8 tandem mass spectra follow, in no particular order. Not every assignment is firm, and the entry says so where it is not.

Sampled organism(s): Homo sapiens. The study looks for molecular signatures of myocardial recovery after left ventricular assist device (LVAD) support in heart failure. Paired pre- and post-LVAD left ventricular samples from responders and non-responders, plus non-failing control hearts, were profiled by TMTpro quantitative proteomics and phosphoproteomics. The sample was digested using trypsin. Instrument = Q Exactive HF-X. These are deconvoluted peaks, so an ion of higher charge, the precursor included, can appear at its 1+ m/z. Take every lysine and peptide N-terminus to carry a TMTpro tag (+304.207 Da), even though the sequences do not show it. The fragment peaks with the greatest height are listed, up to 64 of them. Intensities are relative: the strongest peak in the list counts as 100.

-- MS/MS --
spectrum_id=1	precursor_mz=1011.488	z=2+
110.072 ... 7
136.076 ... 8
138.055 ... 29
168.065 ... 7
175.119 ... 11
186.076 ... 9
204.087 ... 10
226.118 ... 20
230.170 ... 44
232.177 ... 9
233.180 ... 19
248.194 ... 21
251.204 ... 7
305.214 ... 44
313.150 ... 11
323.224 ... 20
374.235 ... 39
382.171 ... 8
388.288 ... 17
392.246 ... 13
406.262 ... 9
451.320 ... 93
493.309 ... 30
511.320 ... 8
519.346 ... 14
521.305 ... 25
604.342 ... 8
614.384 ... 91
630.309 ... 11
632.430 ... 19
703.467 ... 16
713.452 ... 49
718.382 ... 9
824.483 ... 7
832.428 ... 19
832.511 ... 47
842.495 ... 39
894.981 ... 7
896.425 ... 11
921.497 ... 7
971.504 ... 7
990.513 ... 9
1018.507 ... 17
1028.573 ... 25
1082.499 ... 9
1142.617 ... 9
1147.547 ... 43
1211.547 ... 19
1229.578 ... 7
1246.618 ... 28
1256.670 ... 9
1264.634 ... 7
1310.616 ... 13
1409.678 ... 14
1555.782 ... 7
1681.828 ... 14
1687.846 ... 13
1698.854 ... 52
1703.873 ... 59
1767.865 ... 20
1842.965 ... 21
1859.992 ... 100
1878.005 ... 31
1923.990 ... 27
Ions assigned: 451.320 y1 +K, 614.384 y2 +Y, 713.452 y3 +V, 842.495 y4 +E, 1028.573 y5 +W, 1142.617 y6 +N, 1256.670 y7 +N, 824.483 y4-H2O, 521.305 b2-H3PO4, 896.425 b5-H3PO4, 1082.499 b6-H3PO4, 1211.547 b7-H3PO4, 1310.616 b8-H3PO4, 136.076 imm(Y), 305.214 whole tag
Plausible peptides:
1) S(ph)FM(ox)NNWEVYK (high)

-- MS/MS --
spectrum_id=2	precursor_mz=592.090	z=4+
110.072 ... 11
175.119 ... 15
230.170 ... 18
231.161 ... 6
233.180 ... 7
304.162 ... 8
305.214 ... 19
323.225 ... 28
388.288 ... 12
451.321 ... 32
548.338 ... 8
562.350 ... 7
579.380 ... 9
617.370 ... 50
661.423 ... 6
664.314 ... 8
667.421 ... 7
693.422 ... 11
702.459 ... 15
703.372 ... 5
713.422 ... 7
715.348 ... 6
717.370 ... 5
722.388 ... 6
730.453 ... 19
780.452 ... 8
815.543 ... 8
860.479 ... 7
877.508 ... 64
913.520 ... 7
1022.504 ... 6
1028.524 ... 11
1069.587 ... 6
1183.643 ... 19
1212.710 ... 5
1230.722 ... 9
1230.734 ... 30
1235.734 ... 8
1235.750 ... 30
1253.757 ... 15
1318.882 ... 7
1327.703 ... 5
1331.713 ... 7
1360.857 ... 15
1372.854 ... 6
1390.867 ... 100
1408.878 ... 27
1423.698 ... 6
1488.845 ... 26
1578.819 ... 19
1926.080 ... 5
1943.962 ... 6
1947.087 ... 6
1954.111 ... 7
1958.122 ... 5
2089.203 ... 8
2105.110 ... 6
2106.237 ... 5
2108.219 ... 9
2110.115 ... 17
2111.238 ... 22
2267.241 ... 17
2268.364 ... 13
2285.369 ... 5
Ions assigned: 451.321 y1 +K, 579.380 y2 +Q, 693.422 y3 +N, 780.452 y4 +S, 877.508 y5 +P, 231.161 b1^2 +R, 715.348 b3 +SS(ph), 1488.845 b7, 562.350 y2-NH3, 860.479 y5-NH3, 617.370 b3-H3PO4, 730.453 b4-H3PO4, 1390.867 b7-H3PO4, 661.423 internal IKD, 305.214 whole tag
Plausible peptides:
1) RSS(ph)IIKDPSNQK (medium)
2) RS(ph)SIIKDPSNQK (very low)

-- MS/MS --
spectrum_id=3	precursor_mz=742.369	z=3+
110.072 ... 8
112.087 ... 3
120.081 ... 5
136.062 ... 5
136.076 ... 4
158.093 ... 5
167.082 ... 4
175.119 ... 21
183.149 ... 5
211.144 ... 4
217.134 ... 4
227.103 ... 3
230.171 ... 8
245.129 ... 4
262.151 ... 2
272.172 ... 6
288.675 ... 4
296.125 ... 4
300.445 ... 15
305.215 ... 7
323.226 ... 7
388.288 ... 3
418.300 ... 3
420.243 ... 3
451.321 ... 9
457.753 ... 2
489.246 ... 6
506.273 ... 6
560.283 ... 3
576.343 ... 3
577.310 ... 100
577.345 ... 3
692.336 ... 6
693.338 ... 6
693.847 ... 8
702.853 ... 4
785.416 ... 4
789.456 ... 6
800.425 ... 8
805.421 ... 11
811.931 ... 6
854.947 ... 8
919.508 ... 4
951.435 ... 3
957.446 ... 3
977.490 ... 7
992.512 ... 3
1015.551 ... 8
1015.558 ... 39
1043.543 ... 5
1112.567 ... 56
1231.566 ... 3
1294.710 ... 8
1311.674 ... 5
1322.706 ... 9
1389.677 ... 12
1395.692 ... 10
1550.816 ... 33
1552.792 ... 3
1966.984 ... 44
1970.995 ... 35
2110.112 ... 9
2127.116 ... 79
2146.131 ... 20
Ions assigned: 175.119 y1 +R, 262.151 y2 +S, 506.273 y4 +PF, 577.310 y5 +A, 692.336 y6 +D, 805.421 y7 +L, 1015.558 y9 +PL, 420.243 b1 +D, 576.343 b2 +R, 288.675 b2^2, 457.753 b6^2, 1043.543 b7 +E, 158.093 y1-NH3, 489.246 y4-NH3, 560.283 y5-NH3, 800.425 b5-NH3, 1112.567 b8-H3PO4, 1322.706 b10-H3PO4, 1550.816 b12-H3PO4, 1015.551 a7, 183.149 internal PL-CO, 211.144 internal PL, 217.134 internal PF-CO, 227.103 internal PE, 245.129 internal PF, 112.087 imm(R-NH3), 120.081 imm(F), 305.215 whole tag
Plausible peptides:
1) DRPGSPES(ph)PLLDAPFSR (high)

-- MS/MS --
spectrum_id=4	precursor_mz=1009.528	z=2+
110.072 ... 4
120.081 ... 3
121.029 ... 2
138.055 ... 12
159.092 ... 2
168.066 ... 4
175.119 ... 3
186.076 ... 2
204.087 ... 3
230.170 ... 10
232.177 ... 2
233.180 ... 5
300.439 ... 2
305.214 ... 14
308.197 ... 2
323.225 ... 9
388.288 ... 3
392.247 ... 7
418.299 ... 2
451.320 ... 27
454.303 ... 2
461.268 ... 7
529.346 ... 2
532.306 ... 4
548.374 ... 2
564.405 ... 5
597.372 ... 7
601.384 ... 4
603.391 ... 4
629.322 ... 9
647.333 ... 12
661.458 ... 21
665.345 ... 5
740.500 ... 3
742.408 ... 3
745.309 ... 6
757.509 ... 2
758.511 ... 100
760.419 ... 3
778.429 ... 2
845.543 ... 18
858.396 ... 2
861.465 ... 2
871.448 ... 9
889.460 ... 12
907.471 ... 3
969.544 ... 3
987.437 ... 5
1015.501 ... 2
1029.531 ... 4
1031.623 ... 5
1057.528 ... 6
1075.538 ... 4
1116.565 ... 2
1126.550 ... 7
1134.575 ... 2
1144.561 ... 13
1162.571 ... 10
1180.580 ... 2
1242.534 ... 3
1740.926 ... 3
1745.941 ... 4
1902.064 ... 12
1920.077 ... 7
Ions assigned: 451.320 y1 +K, 564.405 y2 +L, 661.458 y3 +P, 758.511 y4 +P, 845.543 y5 +S, 1031.623 y6 +W, 392.247 b1 +S, 745.309 b4 +S(ph)AD, 858.396 b5 +L, 987.437 b6 +E, 740.500 y4-H2O, 461.268 b2-H3PO4, 532.306 b3-H3PO4, 647.333 b4-H3PO4, 760.419 b5-H3PO4, 889.460 b6-H3PO4, 1075.538 b7-H3PO4, 1162.571 b8-H3PO4, 1242.534 b8-H2O, 308.197 internal PPL, 159.092 imm(W), 305.214 whole tag
Plausible peptides:
1) SS(ph)ADLEWSPPLK (high)

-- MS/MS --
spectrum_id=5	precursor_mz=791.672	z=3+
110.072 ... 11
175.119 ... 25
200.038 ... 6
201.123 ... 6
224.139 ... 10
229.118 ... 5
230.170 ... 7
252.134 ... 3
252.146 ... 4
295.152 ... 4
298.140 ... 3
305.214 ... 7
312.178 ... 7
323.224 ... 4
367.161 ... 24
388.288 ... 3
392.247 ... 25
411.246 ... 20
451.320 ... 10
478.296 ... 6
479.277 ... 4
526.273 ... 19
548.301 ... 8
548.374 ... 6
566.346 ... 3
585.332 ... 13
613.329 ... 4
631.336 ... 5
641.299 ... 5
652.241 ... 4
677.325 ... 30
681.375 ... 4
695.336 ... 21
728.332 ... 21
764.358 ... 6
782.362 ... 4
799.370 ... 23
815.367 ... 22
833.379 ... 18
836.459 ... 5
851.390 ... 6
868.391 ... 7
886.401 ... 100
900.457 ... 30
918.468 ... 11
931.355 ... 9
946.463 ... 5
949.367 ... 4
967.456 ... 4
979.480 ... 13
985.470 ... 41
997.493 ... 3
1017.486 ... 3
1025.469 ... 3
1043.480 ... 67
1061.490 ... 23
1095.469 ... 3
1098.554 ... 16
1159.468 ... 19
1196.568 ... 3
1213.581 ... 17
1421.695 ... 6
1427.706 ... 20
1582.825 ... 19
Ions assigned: 175.119 y1 +R, 312.178 y2 +H, 411.246 y3 +V, 526.273 y4 +D, 641.299 y5 +D, 728.332 y6 +S, 799.370 y7 +A, 886.401 y8 +S, 985.470 y9 +V, 1098.554 y10 +L, 1213.581 y11 +D, 392.247 b1 +S, 479.277 b2 +S, 295.152 y2-NH3, 868.391 y8-H2O, 967.456 y9-H2O, 548.301 b3-H3PO4, 695.336 b4-H3PO4, 782.362 b5-H3PO4, 949.367 b6-H3PO4, 201.123 internal ID-CO, 229.118 internal ID, 110.072 imm(H), 305.214 whole tag
Plausible peptides:
1) SSS(ph)M(ox)SS(ph)IDLVSASDDVHR (low)
2) SSSM(ox)S(ph)S(ph)IDLVSASDDVHR (very low)
3) SSS(ph)M(ox)S(ph)SIDLVSASDDVHR (very low)

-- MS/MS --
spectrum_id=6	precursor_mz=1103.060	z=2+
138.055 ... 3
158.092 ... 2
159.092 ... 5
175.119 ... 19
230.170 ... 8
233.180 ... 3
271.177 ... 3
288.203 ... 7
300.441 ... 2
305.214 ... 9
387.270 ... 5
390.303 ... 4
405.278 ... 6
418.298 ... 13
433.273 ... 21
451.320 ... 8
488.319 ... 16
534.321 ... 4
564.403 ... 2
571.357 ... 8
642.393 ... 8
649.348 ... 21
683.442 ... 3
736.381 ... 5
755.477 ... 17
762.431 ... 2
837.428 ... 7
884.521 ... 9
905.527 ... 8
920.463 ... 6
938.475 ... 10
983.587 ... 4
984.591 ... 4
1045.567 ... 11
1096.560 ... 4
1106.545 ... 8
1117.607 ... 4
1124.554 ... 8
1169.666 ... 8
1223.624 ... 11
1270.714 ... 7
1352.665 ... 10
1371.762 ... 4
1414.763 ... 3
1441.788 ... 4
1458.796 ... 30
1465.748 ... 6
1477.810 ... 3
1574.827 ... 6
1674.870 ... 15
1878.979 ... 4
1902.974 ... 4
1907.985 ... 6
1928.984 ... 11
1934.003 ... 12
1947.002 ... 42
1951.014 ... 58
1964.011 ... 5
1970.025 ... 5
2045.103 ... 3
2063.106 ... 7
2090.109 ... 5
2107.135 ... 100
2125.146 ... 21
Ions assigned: 175.119 y1 +R, 288.203 y2 +I, 387.270 y3 +V, 488.319 y4 +T, 433.273 b1 +Q, 534.321 b2 +T, 649.348 b3 +D, 736.381 b4 +S, 837.428 b5 +T, 938.475 b6 +T, 1124.554 b7 +W, 1223.624 b8 +V, 1352.665 b9 +E, 1465.748 b10 +L, 158.092 y1-NH3, 271.177 y2-NH3, 571.357 y5-H3PO4, 642.393 y6-H3PO4, 755.477 y7-H3PO4, 884.521 y8-H3PO4, 983.587 y9-H3PO4, 1169.666 y10-H3PO4, 1270.714 y11-H3PO4, 1371.762 y12-H3PO4, 1458.796 y13-H3PO4, 1674.870 y15-H3PO4, 920.463 b6-H2O, 1106.545 b7-H2O, 405.278 a1, 1096.560 a7, 159.092 imm(W), 305.214 whole tag, 984.591 y9-H3PO4 13C
Plausible peptides:
1) QTDSTTWVELAT(ph)TVIR (fairly high)

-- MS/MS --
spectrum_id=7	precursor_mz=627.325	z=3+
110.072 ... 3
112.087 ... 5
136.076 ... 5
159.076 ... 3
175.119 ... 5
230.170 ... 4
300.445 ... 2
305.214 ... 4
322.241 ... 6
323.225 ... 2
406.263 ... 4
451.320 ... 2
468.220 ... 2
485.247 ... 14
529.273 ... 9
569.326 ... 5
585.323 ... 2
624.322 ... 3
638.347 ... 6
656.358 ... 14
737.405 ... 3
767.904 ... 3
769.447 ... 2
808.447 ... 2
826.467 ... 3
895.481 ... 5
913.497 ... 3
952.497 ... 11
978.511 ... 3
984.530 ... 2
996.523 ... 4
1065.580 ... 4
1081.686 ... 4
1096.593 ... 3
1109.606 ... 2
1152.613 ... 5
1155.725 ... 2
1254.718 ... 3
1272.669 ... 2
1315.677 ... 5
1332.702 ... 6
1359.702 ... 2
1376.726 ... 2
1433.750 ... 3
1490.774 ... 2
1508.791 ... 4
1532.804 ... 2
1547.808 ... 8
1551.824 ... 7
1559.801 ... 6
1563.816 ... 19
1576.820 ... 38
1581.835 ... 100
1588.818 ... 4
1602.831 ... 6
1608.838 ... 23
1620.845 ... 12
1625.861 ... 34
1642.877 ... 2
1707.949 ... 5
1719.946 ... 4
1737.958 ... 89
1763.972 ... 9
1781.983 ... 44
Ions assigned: 175.119 y1 +R, 406.263 b1 +T, 569.326 b2 +Y, 656.358 b3 +S, 769.447 b4 +L, 826.467 b5 +G, 913.497 b6 +S, 984.530 b7 +A, 529.273 y5-H3PO4, 1376.726 y13-H3PO4, 638.347 b3-H2O, 808.447 b5-H2O, 895.481 b6-H2O, 112.087 imm(R-NH3), 136.076 imm(Y), 305.214 whole tag
Plausible peptides:
1) TYSLGSALRPS(ph)TSR (very low)
2) TYSLGSALRPSTS(ph)R (very low)
3) TYSLGSALRPST(ph)SR (very low)

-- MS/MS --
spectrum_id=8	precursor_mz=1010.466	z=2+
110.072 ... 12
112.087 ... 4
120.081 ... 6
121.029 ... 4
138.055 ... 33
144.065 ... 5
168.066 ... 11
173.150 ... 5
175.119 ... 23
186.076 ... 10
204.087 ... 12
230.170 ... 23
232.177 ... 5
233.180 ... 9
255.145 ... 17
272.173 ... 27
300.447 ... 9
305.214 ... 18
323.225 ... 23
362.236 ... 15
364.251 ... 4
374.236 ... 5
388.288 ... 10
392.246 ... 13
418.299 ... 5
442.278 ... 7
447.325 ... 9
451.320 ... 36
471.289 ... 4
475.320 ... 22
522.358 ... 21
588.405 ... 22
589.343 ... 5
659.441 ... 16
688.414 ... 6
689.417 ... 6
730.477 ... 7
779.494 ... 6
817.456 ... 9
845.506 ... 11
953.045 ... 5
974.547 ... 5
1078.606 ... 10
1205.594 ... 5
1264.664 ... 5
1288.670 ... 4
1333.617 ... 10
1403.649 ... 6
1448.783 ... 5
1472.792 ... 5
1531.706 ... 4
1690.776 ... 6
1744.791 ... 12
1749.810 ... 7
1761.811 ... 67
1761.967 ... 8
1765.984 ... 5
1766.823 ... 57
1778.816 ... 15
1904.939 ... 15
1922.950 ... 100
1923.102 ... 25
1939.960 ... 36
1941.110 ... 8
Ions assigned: 175.119 y1 +R, 272.173 y2 +P, 442.278 y4 +GI, 589.343 y5 +F, 688.414 y6 +V, 817.456 y7 +E, 1333.617 y11, 392.246 b1 +S, 255.145 y2-NH3, 364.251 a1, 112.087 imm(R-NH3), 120.081 imm(F), 305.214 whole tag
Plausible peptides:
1) SQS(ph)EEEEEVFGIPR (medium)
2) S(ph)QSEEEEEVFGIPR (very low)